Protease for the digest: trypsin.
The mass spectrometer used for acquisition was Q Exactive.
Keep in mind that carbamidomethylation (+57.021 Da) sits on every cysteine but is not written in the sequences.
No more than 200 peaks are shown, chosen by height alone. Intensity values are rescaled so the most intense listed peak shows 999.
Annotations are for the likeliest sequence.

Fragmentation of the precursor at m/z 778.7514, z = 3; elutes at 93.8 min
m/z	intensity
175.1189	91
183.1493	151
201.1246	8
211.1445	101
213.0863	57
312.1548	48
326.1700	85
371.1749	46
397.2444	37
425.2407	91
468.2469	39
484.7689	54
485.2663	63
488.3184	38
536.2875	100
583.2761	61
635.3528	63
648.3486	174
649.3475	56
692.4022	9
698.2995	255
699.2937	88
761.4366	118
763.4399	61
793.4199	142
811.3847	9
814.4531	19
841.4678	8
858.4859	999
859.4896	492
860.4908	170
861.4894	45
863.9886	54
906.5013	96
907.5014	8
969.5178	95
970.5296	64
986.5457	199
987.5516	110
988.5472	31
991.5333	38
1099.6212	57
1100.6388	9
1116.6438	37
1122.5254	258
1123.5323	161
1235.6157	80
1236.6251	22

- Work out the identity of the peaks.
  y1: 175.1189
y4: 488.3184
y5: 648.3486
y6: 761.4366
y7: 858.4859
y8: 986.5457
y9: 1099.6212
b2: 211.1445
b3: 326.1700
b4: 425.2407
b7: 692.4022
b8: 763.4399
b11: 1122.5254
b12: 1235.6157
y7-NH3: 841.4678
y8-NH3: 969.5178
y8-H2O^2: 484.7689
y8-NH3^2: 485.2663
a2: 183.1493
a4: 397.2444
int. TV: 201.1246
int. PD: 213.0863
int. PDV: 312.1548
int. PIC: 371.1749
int. PGLAE: 468.2469
int. PGLAED: 583.2761
y5 M+1: 649.3475
y7 M+1: 859.4896
y7 M+2: 860.4908
y7 M+3: 861.4894
y8-NH3 M+1: 970.5296
y8 M+1: 987.5516
y8 M+2: 988.5472
b11 M+1: 1123.5323
b12 M+1: 1236.6251

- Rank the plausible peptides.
  LPDVPGLAEDDLLQPICLTVR (near certain, 99%)

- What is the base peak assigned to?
  The ion y7 gives the peak at m/z 858.4859; it corresponds to the last 7 residues (PICLTVR), charge 1+.

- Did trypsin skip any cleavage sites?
  There are none.